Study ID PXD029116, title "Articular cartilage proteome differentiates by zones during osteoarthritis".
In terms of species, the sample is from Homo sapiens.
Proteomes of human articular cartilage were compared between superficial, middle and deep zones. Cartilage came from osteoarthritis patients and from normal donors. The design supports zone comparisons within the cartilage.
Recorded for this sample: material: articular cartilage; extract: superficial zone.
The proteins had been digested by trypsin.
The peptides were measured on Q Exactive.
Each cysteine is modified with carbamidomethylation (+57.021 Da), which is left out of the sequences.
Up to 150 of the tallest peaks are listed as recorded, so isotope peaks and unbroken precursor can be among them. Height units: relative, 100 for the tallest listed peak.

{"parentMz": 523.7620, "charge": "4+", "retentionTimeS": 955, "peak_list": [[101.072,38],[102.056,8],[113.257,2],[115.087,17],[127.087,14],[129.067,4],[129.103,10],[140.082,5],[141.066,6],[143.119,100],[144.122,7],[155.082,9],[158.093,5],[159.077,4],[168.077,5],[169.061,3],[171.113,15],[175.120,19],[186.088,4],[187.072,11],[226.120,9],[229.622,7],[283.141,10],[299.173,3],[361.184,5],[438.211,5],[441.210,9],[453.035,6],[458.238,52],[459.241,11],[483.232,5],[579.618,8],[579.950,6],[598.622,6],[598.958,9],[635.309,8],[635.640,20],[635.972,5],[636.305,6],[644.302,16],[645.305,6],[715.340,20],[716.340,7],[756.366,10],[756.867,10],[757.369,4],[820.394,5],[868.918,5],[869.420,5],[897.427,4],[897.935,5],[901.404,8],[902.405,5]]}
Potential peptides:
  GIQGPQGPRGDKGEAGEPGER: 99%
PTMs: none
Formula: C85H138N30O32
Mass error: +4.6 ppm
Matched intensity: 83%
Backbone bonds with an ion: 11 of 20
From protein: Collagen alpha-1(II) chain (COL2A1, P02458)
Organism: Homo sapiens
Order not fixed by the main ion series: G1-I2, G7-K12, G13-E14, G16-E17, G19-E20
Interpreted peaks: 101.072 is imm(Q) | 102.056 is imm(E) | 127.087 is int GP-CO | 129.067 is int AG | 143.119 is a2+ | 144.122 is a2+ isotope | 155.082 is int GP | 158.093 is y1-NH3+ | 159.077 is int GE-CO | 169.061 is int GE-H2O | 171.113 is b2+ | 175.120 is y1+ | 186.088 is int QG | 187.072 is int GE | 226.120 is int PQ | 229.622 is y4++ | 283.141 is int QGP | 299.173 is b3+ | 361.184 is y3+ | 441.210 is y4-NH3+ | 458.238 is y4+ | 459.241 is y4+ isotope | 579.618 is y17+++ | 579.950 is y17+++ isotope | 598.622 is y18+++ | 598.958 is y18+++ isotope | 644.302 is y6+ | 645.305 is y6+ isotope | 715.340 is y7+ | 716.340 is y7+ isotope | 756.366 is y15++ | 756.867 is y15++ isotope | 757.369 is y15++ 2nd isotope | 820.394 is y16++ | 868.918 is y17++ | 869.420 is y17++ isotope | 897.427 is y18++ | 897.935 is y18++ isotope | 901.404 is y9+ | 902.405 is y9+ isotope